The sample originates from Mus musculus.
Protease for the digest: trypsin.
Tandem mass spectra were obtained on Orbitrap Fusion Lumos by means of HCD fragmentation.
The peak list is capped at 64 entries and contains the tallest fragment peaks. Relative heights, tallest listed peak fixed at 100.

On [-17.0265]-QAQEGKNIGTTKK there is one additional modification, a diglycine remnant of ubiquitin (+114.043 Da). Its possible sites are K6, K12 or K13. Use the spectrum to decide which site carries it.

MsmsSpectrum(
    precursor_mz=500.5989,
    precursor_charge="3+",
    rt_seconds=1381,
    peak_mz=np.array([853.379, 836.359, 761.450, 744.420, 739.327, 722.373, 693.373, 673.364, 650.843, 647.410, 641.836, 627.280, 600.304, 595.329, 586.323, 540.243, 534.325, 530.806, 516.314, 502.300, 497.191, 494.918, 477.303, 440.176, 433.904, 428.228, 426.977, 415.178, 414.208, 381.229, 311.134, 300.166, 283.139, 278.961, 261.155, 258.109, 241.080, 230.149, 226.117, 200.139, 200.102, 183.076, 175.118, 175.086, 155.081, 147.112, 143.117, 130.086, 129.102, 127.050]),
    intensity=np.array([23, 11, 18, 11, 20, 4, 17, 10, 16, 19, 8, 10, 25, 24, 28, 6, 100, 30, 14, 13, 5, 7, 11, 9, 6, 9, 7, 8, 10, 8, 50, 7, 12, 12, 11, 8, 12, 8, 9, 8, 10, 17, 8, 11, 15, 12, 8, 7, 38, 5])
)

When tested against y5+ at 534.325, y6+ at 647.410 and b7+ at 853.379, the placement at K6 holds and the placement at K12 does not. Take y5+ at 534.325, y6+ at 647.410 and b7+ at 853.379: this evidence fits K6 and not K13. The modified site is K6, giving [-17.0265]-QAQEGK[+114.0429]NIGTTKK.

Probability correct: 0.99
Ions assigned:
y1+: 147.11
y4+: 477.30
y5+: 534.33
y6+: 647.41
y7+: 761.45
y7++: 381.23
y8++: 502.30
y9++: 530.81
y10++: 595.33
b2+: 183.08
b3+: 311.13
b4+: 440.18
b5+: 497.19
b6+: 739.33
b7+: 853.38
y1-H2O+: 129.10
y1-NH3+: 130.09
y4-H2O++: 230.15
y5-H2O+: 516.31
y7-NH3+: 744.42
y10-H2O++: 586.32
y11-NH3++: 650.84
b7-NH3+: 836.36
a2+: 155.08
a3+: 283.14
p-NH3+++: 494.92
int AQ: 200.10
int QE: 258.11
int GK[+114.0429]: 300.17
int GK[+114.0429]N: 414.21